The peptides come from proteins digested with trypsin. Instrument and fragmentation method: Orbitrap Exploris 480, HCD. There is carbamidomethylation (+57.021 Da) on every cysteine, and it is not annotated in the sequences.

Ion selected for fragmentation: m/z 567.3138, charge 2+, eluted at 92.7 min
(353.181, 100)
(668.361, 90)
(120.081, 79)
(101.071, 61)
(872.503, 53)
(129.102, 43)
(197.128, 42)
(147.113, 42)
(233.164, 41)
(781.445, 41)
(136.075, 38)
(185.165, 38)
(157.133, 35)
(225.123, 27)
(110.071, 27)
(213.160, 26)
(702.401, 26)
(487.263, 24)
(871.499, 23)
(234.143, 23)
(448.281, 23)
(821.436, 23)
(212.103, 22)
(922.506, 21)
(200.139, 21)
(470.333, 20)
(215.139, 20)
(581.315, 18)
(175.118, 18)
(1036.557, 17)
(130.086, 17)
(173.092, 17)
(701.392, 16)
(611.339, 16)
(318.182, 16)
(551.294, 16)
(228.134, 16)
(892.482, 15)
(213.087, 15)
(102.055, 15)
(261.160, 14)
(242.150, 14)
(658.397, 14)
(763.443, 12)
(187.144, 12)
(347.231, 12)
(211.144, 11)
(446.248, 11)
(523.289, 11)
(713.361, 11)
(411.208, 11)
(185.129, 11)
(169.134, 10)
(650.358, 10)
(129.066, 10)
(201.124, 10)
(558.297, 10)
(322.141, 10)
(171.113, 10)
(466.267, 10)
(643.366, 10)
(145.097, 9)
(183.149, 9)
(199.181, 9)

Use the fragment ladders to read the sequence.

The uncharged mass of the precursor at m/z 567.3138 (2+) is 1132.613 Da.

Beginning at water plus a proton (19.018), read the y ions from the C-terminus:
y1 147.113: +128.095 = K
y2 234.143: +87.030 = S
y3 347.231: +113.088 = L/I
y4 448.281: +101.050 = T
y5 611.339: +163.058 = Y
y6 668.361: +57.022 = G
y7 781.445: +113.084 = L/I
Step from the final y ion to the whole peptide (MH+): 352.18 = a gap (residues unknown)

Stepping through the b ions from the N-terminus, beginning from a proton (1.007):
b 225.123: +224.116 = a gap (residues unknown)
b 353.181: +128.058 = Q
b 466.267: +113.086 = L/I
b 523.289: +57.022 = G

Together the steps give {224.116}QLGYTLSK, with each open stretch written as its mass. L stands for leucine or isoleucine, which have the same mass.

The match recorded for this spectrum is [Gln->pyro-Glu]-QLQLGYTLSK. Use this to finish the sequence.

Gap 224.116 -> [Gln->pyro-Glu]-QL (224.116)
Total: 1132.613 Da calculated, 1132.613 Da from the precursor.

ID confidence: very high
Identified fragments:
  147.113 y_1
  234.143 y_2
  347.231 y_3
  448.281 y_4
  611.339 y_5
  668.361 y_6
  781.445 y_7
  225.123 b_2
  353.181 b_3
  466.267 b_4
  523.289 b_5
  129.102 y_1-H2O
  130.086 y_1-NH3
  892.482 y_8-NH3
  446.248 y_8-H2O(2+)
  197.128 a_2
  322.141 internal GYT
  101.071 Imm-Q
  136.075 Imm-Y
Apparently also in the isolation window: FLGLTIPTNR/2 at m/z 566.33, with y_1 175.118, b_2 261.160, b_3 318.182, y_4 487.263, y_6 701.392, y_8 871.499